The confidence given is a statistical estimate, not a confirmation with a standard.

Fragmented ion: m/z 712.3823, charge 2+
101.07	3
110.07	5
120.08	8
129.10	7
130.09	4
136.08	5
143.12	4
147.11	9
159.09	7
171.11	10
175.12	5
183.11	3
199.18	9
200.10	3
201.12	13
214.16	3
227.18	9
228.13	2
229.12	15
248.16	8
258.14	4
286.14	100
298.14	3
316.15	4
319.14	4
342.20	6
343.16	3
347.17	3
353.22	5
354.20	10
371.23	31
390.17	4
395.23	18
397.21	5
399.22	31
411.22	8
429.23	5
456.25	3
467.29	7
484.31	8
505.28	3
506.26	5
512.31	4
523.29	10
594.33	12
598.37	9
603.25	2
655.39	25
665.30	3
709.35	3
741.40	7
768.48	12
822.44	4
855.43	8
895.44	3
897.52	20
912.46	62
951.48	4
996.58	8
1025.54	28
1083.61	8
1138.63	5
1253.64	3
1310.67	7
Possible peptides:
1. IGDLLGNFAQFTK (prob. 99%)
Mods: none; Molecular formula: C66H102N16O19; Calculated monoisotopic mass: 1422.7507 Da; Mass error: -0.5 ppm; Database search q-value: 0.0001; From protein: Adenylosuccinate synthetase (PSYICH_LOCUS11060, A0A9P0CX26); Protein positions: 173-185; Organism: Psylliodes chrysocephalus; Precursor neutral mass: 1422.750 Da; Order not fixed by the main ion series: none
Fragment ions: immonium Q = 101.07, immonium F = 120.08, y1-18 = 129.10, y1-17 = 130.09, a2 = 143.12, y1 = 147.11, b2 = 171.11, int LL-28 = 199.18, int AQ = 200.10, int DL-28 = 201.12, int LL = 227.18, int DL = 229.12, y2 = 248.16, a3 = 258.14, b3 = 286.14, int GNF = 319.14, int DLL = 342.20, int FAQ = 347.17, a4 = 371.23, y3 = 395.23, b4 = 399.22, a5 = 484.31, y4-18 = 505.28, y4-17 = 506.26, b5 = 512.31, y4 = 523.29, y5 = 594.33, y6 = 741.40, y7 = 855.43, y8-17 = 895.44, y8 = 912.46, y9 = 1025.54, y10 = 1138.63, y11 = 1253.64, y12 = 1310.67

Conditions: The sample analysed here came from Psylliodes chrysocephalus. Experimental condition: material: whole body, adult females (pool of 4). Enzyme: trypsin. Measured on Q Exactive (HCD).